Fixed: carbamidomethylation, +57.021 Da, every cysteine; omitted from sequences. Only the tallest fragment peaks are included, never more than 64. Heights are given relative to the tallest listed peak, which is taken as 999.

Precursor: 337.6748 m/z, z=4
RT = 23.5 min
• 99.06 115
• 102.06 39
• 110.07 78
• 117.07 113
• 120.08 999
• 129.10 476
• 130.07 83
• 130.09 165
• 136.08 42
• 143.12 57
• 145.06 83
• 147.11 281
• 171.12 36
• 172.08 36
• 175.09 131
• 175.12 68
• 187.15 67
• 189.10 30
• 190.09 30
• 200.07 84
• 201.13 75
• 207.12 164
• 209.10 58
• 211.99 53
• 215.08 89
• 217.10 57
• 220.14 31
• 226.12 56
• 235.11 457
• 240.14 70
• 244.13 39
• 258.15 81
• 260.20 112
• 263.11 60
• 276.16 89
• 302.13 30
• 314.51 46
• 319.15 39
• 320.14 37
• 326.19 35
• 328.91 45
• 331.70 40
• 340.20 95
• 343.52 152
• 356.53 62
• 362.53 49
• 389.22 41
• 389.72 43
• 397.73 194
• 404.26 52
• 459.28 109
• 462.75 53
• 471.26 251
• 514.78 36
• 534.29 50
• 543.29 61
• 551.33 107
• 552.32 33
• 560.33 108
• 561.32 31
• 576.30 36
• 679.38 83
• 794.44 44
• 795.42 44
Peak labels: y1 at 147.11, y3 at 404.26, y4 at 551.33, y4++ at 276.16, y6 at 794.44, y6++ at 397.73, y7++ at 471.26, y7+++ at 314.51, y8++ at 514.78, y8+++ at 343.52, y9++ at 543.29, y9+++ at 362.53, b2 at 263.11, y1-H2O at 129.10, y1-NH3 at 130.09, y2-H2O at 258.15, y2-NH3++ at 130.07, y4-NH3 at 534.29, y5-NH3++ at 331.70, y7-NH3++ at 462.75, a2 at 235.11, int GS-CO at 117.07, int GS at 145.06, int DK at 244.13, imm E at 102.06, imm F at 120.08
Peptide candidates:
  DFGSFDKFKEK (0.99)
Explained intensity: 63% | Bonds covered: 7 of 10 | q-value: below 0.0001 | From protein: Superoxide dismutase [Mn], mitochondrial (SOD2, P04179) | Measured neutral mass: 1346.670 Da | Order not fixed by the main ion series: D1-F2, D6-K7, K9-E10

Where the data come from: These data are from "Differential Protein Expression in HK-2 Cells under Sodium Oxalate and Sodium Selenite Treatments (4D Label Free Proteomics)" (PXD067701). Organism(s): Homo sapiens. The sample: strain: HK-2; material: cells. The proteins had been digested by trypsin. Fragment spectra were generated by HCD and measured on Q Exactive.